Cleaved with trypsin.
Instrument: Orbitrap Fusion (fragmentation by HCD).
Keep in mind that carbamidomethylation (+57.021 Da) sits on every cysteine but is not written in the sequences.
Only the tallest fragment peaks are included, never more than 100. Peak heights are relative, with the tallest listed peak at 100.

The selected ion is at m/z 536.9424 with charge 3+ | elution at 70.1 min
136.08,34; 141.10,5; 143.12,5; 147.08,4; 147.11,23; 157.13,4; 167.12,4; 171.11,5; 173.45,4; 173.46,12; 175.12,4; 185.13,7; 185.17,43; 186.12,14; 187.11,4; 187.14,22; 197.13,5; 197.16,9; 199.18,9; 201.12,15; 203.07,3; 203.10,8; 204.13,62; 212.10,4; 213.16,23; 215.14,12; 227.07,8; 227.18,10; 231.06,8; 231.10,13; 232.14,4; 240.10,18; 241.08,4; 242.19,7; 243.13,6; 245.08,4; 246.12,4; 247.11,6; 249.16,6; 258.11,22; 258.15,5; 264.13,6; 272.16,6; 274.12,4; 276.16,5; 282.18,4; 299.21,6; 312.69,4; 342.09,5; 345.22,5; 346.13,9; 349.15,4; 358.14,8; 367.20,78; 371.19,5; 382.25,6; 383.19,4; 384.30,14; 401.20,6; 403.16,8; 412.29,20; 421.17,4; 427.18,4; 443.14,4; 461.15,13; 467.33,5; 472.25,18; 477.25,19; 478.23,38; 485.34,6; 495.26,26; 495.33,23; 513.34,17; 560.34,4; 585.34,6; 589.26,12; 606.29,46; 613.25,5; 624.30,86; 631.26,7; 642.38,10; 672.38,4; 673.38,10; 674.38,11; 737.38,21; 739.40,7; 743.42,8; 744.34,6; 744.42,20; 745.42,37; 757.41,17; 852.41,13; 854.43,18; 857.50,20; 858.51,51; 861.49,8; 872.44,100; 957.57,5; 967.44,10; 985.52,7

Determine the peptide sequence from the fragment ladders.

Precursor: m/z 536.9424; charge: 3+; neutral mass: 1607.805 Da.

y-ion ladder, read starting at the C-terminus, from H2O plus a proton (19.018):
y1 147.11: +128.09 = K
y2 204.13: +57.02 = G
y3 367.20: +163.07 = Y
y4 495.26: +128.06 = Q
y5 624.30: +129.04 = E
y6 737.38: +113.08 = L/I
y7 852.41: +115.03 = D
y8 967.44: +115.03 = D
Last y -> MH+ (whole peptide): 641.37 = residues left unassigned

b ions: N-terminus first, starting mass one proton (1.007):
b2 242.19: +241.18 = maybe K + L/I; order not shown
b3 299.21: +57.02 = G
b4 412.29: +113.08 = L/I
b5 513.34: +101.05 = T
b6 642.38: +129.04 = E
b7 757.41: +115.03 = D
b8 872.44: +115.03 = D
b9 985.52: +113.08 = L/I

Reading, N- to C-terminus: <gap 241.18>GLTEDDLEQYGK (unresolved stretches are given as masses). L stands for leucine or isoleucine, which have the same mass.

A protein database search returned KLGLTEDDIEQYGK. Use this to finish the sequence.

241.18 Da is KL, whose residues add up to 241.179.
Whole peptide: calculated 1607.804 Da, measured 1607.805.

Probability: 99%
What each peak is: 872.44 -> b8, 624.30 -> y5, 367.20 -> y3, 204.13 -> y2, 606.29 -> y5-H2O, 478.23 -> y4-NH3, 136.08 -> imm. Y, 495.26 -> y4, 147.11 -> y1, 495.33 -> b5-H2O, 187.14 -> internal LT-CO, 258.11 -> internal EQ, 737.38 -> y6, 412.29 -> b4, 477.25 -> y4-H2O, 854.43 -> b8-H2O, 240.10 -> internal EQ-H2O, 757.41 -> b7, 513.34 -> b5, 186.12 -> y2-H2O, 384.30 -> a4, 852.41 -> y7, 231.10 -> internal TE, 461.15 -> internal TEDD, 215.14 -> internal LT, 642.38 -> b6, 967.44 -> y8, 346.13 -> internal TED, 403.16 -> internal EQY-H2O, 231.06 -> internal DD, 227.07 -> internal ED-H2O, 203.10 -> internal TE-CO, 242.19 -> b2, 739.40 -> b7-H2O, 985.52 -> b9, 485.34 -> a5, 299.21 -> b3, 243.13 -> internal IE, 401.20 -> internal GLTE, 272.16 -> internal GLT, 143.12 -> internal LG-CO, 371.19 -> internal IEQ, 141.10 -> b3-H2O 2+, 197.13 -> internal LT-H2O, 171.11 -> internal LG, 312.69 -> b6-H2O 2+, 282.18 -> b3-NH3, 349.15 -> internal QYG, 245.08 -> internal ED, 421.17 -> internal EQY, 187.11 -> y2-NH3, 203.07 -> internal DD-CO